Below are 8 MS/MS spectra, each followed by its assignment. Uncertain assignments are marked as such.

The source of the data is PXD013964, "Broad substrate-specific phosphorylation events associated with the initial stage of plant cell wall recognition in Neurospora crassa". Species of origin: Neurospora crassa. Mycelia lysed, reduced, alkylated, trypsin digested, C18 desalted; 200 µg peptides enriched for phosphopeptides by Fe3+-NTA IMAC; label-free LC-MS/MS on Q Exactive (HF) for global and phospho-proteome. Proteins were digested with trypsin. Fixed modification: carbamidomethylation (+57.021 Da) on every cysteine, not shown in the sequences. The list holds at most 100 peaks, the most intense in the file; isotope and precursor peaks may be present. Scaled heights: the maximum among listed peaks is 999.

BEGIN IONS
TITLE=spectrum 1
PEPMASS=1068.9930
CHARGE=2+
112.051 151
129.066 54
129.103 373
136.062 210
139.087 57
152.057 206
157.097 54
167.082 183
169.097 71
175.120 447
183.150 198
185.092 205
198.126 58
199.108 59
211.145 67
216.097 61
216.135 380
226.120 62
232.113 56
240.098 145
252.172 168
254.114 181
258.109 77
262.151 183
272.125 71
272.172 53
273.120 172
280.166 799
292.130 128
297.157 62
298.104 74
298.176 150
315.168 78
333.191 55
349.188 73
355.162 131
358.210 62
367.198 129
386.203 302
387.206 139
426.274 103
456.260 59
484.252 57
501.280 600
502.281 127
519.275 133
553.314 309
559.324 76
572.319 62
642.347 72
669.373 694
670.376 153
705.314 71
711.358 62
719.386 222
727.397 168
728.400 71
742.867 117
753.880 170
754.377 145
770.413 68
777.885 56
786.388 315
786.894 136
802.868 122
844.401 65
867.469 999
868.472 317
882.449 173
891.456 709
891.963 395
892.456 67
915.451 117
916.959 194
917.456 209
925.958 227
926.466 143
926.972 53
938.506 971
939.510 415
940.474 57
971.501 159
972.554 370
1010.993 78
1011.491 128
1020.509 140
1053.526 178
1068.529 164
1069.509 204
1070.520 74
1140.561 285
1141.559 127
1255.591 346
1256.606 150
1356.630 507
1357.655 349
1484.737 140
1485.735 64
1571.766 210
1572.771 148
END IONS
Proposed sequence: TSS(ph)PLSKTDSDAPTPAPAASR
P(correct): 90%
Error: -1.0 ppm | Matched intensity: 61%
Fragment annotation: y9 (867.469) | y10 (938.506) | int(PLS-H2O) (280.166) | y18++ (891.456) | y7 (669.373) | y5 (501.280) | y14 (1356.630) | y1 (175.120) | y10 iso1 (939.510) | y18++ iso1 (891.963) | int(SK) (216.135) | y13 (1255.591) | y9 iso1 (868.472) | y16++ (786.388) | y12 (1140.561) | y19-H3PO4++ (925.958) | y16 (1571.766) | int(PL-CO) (183.150) | y2 (262.151) | y11 (1053.526) | y18-H2O++ (882.449) | y7 iso1 (670.376) | int(PLS) (298.176) | y16 iso1 (1572.771) | y19-H3PO4++ iso1 (926.466) | y15 (1484.737) | y16++ iso1 (786.894) | b4-H3PO4 (355.162) | int(APTP) (367.198) | y5 iso1 (502.281) | y12 iso1 (1141.559) | y15++ (742.867) | int(PLSK) (426.274) | b3-H3PO4 (258.109) | int(PLSKTD) (642.347) | int(AP) (169.097) | y8 (770.413) | int(PL) (211.145) | y15 iso1 (1485.735) | y6 (572.319) | int(PT) (199.108) | int(SK-H2O) (198.126) | y5-NH3 (484.252) | y16-NH3++ (777.885) | y3 (333.191) | y19-H3PO4++ iso2 (926.972)

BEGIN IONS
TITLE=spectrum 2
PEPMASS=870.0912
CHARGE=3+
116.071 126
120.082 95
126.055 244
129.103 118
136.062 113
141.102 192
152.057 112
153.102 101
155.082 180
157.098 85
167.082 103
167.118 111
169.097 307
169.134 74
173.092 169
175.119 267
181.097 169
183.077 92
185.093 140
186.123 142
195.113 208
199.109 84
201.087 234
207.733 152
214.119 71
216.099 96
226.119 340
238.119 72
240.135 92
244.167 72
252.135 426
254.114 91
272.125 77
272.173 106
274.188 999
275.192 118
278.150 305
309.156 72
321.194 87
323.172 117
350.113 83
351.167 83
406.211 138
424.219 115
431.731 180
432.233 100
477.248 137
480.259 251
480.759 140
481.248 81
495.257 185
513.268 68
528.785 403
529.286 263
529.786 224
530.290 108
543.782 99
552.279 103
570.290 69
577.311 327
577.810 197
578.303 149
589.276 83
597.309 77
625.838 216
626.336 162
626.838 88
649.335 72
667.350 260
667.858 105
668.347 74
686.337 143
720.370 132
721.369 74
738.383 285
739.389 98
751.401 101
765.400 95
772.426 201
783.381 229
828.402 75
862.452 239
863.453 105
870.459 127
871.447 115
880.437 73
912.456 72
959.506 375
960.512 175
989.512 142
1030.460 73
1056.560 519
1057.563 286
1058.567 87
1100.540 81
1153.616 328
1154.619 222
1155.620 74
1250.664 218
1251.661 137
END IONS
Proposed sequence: EAAPAGPTATAAPAT(ph)PPPPPPAHADVR
P(correct): 99%
Error: +1.3 ppm | Matched intensity: 64%
Fragment annotation: y2 (274.188) | y10 (1056.560) | y10++ (528.785) | y9 (959.506) | int(PAG) (226.119) | y11 (1153.616) | y11++ (577.311) | int(AP) (169.097) | y10 iso1 (1057.563) | y1 (175.119) | y10++ iso1 (529.286) | y13-H3PO4++ (667.350) | y9++ (480.259) | y8 (862.452) | b2 (201.087) | y10++ iso2 (529.786) | y11 iso1 (1154.619) | y12 (1250.664) | y12++ (625.838) | y3++ (195.113) | y11++ iso1 (577.810) | int(AP-CO) (141.102) | int(PAGPTA) (495.257) | int(GP) (155.082) | y8++ (431.731) | y9 iso1 (960.512) | int(PT-H2O) (181.097) | a2 (173.092) | y12++ iso1 (626.336) | y9++ iso1 (480.759) | y12 iso1 (1251.661) | y2 iso1 (275.192) | int(PAGP) (323.172) | int(PAGPT) (424.219) | y10++ iso3 (530.290) | y13-H3PO4++ iso1 (667.858) | y8 iso1 (863.453) | y15-H3PO4++ (751.401) | y8++ iso1 (432.233) | y7 (765.400) | int(AAP) (240.135) | b2-H2O (183.077) | b3-H2O (254.114) | y12++ iso2 (626.838) | y10 iso2 (1058.567) | int(PT) (199.109) | int(PPAHAD) (589.276) | b4-H2O (351.167) | int(PAT(ph)) (350.113) | y5 (597.309) | b3 (272.125) | y11 iso2 (1155.620) | int(PTATAA) (513.268)

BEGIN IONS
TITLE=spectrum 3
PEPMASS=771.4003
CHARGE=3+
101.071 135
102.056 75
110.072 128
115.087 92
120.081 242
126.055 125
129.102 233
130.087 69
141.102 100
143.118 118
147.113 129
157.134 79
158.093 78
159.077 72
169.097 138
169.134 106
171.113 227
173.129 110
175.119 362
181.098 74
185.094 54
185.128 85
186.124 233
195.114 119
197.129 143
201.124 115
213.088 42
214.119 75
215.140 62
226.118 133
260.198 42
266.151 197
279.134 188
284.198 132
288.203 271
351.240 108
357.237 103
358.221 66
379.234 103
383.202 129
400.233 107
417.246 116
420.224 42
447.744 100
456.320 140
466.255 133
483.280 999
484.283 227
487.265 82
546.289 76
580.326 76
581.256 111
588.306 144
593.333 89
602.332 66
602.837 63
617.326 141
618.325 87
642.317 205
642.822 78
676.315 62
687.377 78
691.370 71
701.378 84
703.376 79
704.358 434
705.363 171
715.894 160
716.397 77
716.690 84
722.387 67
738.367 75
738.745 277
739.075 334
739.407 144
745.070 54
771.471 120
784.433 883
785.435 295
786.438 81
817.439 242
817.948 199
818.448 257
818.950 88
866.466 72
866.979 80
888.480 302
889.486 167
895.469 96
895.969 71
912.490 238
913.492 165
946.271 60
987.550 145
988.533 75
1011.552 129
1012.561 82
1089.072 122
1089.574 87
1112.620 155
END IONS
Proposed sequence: SRRT(ph)PPPQSLTVQPVTSPQR
P(correct): 55%
Competing matches: S(ph)RRTPPPQSLTVQPVTSPQR, 40%
Positional isomers that this scan does not fully resolve.
Fragment annotation, assuming the first: b4-H3PO4 (483.280) | y7 (784.433) | y1 (175.119) | parent-H3PO4+++ iso1 (739.075) | y7 iso1 (785.435) | parent-H3PO4+++ (738.745) | y8 (912.490) | b4-H3PO4 iso1 (484.283) | b11-H2O++ (642.317) | y8 iso1 (913.492) | b13-H3PO4++ (715.894) | y10 (1112.620) | y5 (588.306) | parent-H3PO4+++ iso2 (739.407) | imm. Q (101.071) | y9 (1011.552) | y3-NH3 (383.202) | b4 (581.256) | y3 (400.233) | y8-H2O++ (447.744) | y8-NH3 (895.469) | y4 (487.265) | y9 iso1 (1012.561) | y7 iso2 (786.438) | y1-NH3 (158.093) | y6 (687.377) | b11-H2O++ iso1 (642.822) | b13-H3PO4++ iso1 (716.397) | b5-H3PO4 (580.326) | y16++ (866.466) | b11-H3PO4++ (602.332) | b11-H3PO4++ iso1 (602.837) | int(PPPQ) (420.224)

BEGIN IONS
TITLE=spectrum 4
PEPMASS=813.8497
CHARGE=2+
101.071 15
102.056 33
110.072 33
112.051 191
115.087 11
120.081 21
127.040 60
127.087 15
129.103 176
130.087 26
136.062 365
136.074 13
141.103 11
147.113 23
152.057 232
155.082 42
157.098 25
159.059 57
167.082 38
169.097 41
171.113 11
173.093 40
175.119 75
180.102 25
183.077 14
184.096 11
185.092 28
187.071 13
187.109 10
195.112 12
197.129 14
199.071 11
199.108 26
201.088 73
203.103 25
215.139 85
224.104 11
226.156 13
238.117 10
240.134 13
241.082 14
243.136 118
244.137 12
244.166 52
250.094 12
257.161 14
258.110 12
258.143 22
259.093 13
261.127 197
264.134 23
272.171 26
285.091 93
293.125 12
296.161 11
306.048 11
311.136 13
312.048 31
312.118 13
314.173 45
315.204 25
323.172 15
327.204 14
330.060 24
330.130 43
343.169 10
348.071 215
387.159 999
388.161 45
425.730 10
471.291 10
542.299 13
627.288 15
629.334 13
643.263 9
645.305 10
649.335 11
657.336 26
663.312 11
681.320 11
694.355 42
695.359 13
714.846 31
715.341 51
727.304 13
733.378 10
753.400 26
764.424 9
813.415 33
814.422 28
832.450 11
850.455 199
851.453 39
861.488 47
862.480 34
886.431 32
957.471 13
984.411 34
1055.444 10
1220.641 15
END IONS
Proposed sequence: LEAEEAGEASGSAT(ph)PK
P(correct): 70%
Competing matches: LEAEEAGEASGS(ph)ATPK, 10%; LEAEEAGEAS(ph)GSATPK, 5%
Positional isomers that this scan does not fully resolve.
Fragment annotation, assuming the first: y1-H2O (129.103) | b2 (243.136) | a2 (215.139) | y2 (244.166) | b3 (314.173) | y10 (984.411) | imm. E (102.056) | y10-H3PO4 (886.431) | y1-NH3 (130.087) | y1 (147.113) | y3-H3PO4 (327.204) | y2-H2O (226.156) | y7-H3PO4 (629.334) | y6-H3PO4 (542.299) | y7 (727.304) | y11-H3PO4 (957.471) | b2 iso1 (244.137) | b3-H2O (296.161) | y11 (1055.444)

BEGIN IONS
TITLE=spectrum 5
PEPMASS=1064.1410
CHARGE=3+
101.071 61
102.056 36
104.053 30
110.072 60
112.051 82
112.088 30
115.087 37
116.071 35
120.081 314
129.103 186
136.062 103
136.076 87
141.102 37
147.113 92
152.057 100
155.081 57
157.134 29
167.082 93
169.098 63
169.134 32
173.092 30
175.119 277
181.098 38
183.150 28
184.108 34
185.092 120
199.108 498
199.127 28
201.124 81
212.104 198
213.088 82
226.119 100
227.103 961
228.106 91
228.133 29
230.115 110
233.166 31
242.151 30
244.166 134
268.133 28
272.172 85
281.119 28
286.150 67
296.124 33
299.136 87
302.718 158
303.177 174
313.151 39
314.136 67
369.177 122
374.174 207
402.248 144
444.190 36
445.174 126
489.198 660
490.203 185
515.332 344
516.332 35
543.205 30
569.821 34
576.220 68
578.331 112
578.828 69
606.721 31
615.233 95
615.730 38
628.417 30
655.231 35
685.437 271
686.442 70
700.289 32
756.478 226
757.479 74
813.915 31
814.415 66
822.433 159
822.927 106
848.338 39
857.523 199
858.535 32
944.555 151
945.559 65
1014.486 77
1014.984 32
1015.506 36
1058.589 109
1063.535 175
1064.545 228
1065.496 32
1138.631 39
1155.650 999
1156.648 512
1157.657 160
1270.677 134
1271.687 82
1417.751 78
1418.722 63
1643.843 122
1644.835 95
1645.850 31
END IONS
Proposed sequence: QTTMMSNAS(ph)DDTAIPEFDPNSTAGILVQR
P(correct): 50%
Competing matches: QTTMMSNASDDT(ph)AIPEFDPNSTAGILVQR, 30%; QTTMMS(ph)NASDDTAIPEFDPNSTAGILVQR, 20%
Positional isomers that this scan does not fully resolve.
Fragment annotation, assuming the first: y11 (1155.650) | int(PE) (227.103) | int(PEFD) (489.198) | y11 iso1 (1156.648) | int(PE-CO) (199.108) | y4 (515.332) | imm. F (120.081) | y1 (175.119) | y6 (685.437) | y7 (756.478) | int(PEF) (374.174) | y8 (857.523) | b2-H2O (212.104) | int(PEFD) iso1 (490.203) | y2 (303.177) | y11 iso2 (1157.657) | y15++ (822.433) | y9 (944.555) | y3 (402.248) | y12 (1270.677) | b4-NH3 (445.174) | y15 (1643.843) | y11++ (578.331) | b2 (230.115) | y10 (1058.589) | y15 iso1 (1644.835) | int(PE) iso1 (228.106) | int(PNS) (299.136) | y12 iso1 (1271.687) | b2-NH3 (213.088) | y13 (1417.751) | y7 iso1 (757.479) | y6 iso1 (686.442) | y11++ iso1 (578.828) | b5-NH3 (576.220) | b3-NH3 (314.136) | y2-NH3 (286.150) | y9 iso1 (945.559) | a1 (101.071) | int(TA-H2O) (155.081) | y11-NH3 (1138.631) | b3-H2O (313.151) | b8-NH3 (848.338) | imm. E (102.056) | b4-H2O (444.190) | y4 iso1 (516.332) | y11-NH3++ (569.821) | y15-NH3++ (813.915) | y15 iso2 (1645.850) | int(TA) (173.092) | int(AGI) (242.151) | y5 (628.417) | imm. R-NH3 (112.088) | imm. M (104.053) | int(VQ) (228.133)

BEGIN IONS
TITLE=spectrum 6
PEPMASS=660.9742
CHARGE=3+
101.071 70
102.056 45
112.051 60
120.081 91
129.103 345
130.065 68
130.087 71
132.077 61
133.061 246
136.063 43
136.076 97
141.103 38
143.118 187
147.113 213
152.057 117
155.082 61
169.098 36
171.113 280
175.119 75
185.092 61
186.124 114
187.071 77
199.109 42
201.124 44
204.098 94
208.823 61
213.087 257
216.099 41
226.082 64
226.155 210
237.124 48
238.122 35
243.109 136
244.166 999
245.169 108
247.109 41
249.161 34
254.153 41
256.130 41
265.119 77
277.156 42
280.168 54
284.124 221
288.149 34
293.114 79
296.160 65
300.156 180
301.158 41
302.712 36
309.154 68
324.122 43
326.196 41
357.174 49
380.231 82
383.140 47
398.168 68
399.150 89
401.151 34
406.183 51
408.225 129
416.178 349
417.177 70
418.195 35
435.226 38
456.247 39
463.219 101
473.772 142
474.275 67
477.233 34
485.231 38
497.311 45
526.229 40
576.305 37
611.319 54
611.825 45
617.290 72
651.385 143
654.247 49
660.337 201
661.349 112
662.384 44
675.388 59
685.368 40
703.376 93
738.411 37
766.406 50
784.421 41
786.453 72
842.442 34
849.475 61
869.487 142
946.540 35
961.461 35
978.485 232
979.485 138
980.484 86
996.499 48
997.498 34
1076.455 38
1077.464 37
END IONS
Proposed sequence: NQYTFDS(ph)VPPTPGPGVPK
P(correct): 65%
Competing matches: NQYT(ph)FDSVPPTPGPGVPK, 20%
Positional isomers that this scan does not fully resolve.
Fragment annotation, assuming the first: y2 (244.166) | y1-H2O (129.103) | y1 (147.113) | y2-H2O (226.155) | y7 (651.385) | y10++ (473.772) | b2 (243.109) | int(PGPGV) (408.225) | y2 iso1 (245.169) | imm. Y (136.076) | imm. F (120.081) | y1-NH3 (130.087) | imm. Q (101.071) | int(PGPG) (309.154) | y10++ iso1 (474.275) | int(PPT) (296.160) | b2-NH3 (226.082) | y5 (497.311) | int(PGV) (254.153) | y7++ (326.196) | int(TPG) (256.130) | y10 (946.540) | y5++ (249.161)

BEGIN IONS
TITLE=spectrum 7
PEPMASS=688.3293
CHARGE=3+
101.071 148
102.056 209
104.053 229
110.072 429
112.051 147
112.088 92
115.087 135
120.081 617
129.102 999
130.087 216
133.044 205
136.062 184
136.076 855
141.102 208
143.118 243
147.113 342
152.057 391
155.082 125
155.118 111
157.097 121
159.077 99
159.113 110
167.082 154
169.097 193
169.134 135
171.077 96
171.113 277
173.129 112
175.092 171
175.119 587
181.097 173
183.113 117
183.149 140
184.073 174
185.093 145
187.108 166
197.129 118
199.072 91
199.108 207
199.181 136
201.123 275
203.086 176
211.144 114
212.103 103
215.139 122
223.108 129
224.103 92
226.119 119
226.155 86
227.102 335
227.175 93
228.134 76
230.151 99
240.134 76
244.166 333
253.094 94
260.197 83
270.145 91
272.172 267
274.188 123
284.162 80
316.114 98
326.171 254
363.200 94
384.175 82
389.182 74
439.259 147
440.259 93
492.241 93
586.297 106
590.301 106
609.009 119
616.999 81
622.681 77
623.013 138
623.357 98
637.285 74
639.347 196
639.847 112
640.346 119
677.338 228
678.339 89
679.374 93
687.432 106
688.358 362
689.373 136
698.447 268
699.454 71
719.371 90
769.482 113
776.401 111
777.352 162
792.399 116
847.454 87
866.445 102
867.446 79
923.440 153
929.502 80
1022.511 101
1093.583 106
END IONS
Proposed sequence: VSTGSTGTIS(ph)YCAPEVLIK
P(correct): 45%
Competing matches: VSTGSTGT(ph)ISYCAPEVLIK, 15%; VSTGSTGTISY(ph)CAPEVLIK, 10%; VSTGS(ph)TGTISYCAPEVLIK, 10%
Positional isomers that this scan does not fully resolve.
Fragment annotation, assuming the first: y1-H2O (129.102) | imm. Y (136.076) | y1 (147.113) | y6 (698.447) | y1-NH3 (130.087) | imm. E (102.056) | imm. C(cam) (133.044) | b2-H2O (169.097) | b2 (187.108) | y7 (769.482) | a2 (159.113) | b3-H2O (270.145) | y2 (260.197) | y6 iso1 (699.454)

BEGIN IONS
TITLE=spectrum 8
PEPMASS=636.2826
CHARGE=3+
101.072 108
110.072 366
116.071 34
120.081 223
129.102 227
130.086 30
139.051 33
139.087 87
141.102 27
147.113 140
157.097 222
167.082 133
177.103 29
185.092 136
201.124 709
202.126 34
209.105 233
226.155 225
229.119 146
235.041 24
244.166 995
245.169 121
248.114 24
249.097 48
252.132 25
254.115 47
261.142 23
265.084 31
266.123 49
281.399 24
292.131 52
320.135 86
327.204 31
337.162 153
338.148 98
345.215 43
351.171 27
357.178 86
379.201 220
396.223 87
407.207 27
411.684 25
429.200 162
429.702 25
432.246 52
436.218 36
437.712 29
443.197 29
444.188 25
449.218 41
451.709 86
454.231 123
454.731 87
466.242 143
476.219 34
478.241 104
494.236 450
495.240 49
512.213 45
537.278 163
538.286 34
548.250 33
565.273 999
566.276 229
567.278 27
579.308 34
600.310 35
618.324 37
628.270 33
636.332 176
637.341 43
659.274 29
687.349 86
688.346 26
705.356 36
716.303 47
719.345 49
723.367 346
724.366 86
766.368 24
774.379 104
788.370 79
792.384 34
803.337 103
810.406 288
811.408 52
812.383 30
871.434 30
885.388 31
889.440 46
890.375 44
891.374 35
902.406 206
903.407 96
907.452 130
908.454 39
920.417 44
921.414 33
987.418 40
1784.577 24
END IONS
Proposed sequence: DIQHAPGS(ph)NPSSGFSTPK
P(correct): 55%
Competing matches: DIQHAPGSNPSSGFS(ph)TPK, 35%
Positional isomers that this scan does not fully resolve.
Fragment annotation, assuming the first: b5 (565.273) | y2 (244.166) | a2 (201.124) | b4 (494.236) | imm. H (110.072) | y7 (723.367) | y8 (810.406) | int(HA) (209.105) | b5 iso1 (566.276) | y1-H2O (129.102) | y2-H2O (226.155) | imm. F (120.081) | int(PS-CO) (157.097) | b9-H3PO4 (902.406) | a5 (537.278) | int(QHA) (337.162) | b2 (229.119) | a4 (466.242) | y1 (147.113) | int(PS) (185.092) | int(PS-H2O) (167.082) | y9 (907.452) | y9++ (454.231) | y2 iso1 (245.169) | imm. Q (101.072) | b9-H3PO4 iso1 (903.407) | y9++ iso1 (454.731) | b9-H3PO4++ (451.709) | b3 (357.178) | y7 iso1 (724.366) | b8-H3PO4 (788.370) | int(SGF) (292.131) | y8 iso1 (811.408) | y4 (432.246) | b7 (719.345) | b4 iso1 (495.240) | int(QH) (266.123) | y9-H2O (889.440) | y3 (345.215) | y9 iso1 (908.454) | y6-H2O (618.324) | y7-H2O (705.356) | y5 (579.308) | a5 iso1 (538.286) | a2 iso1 (202.126) | y8-H2O (792.384) | b5-NH3 (548.250) | y3-H2O (327.204) | y1-NH3 (130.086) | b5 iso2 (567.278) | b7-H2O++ (351.171)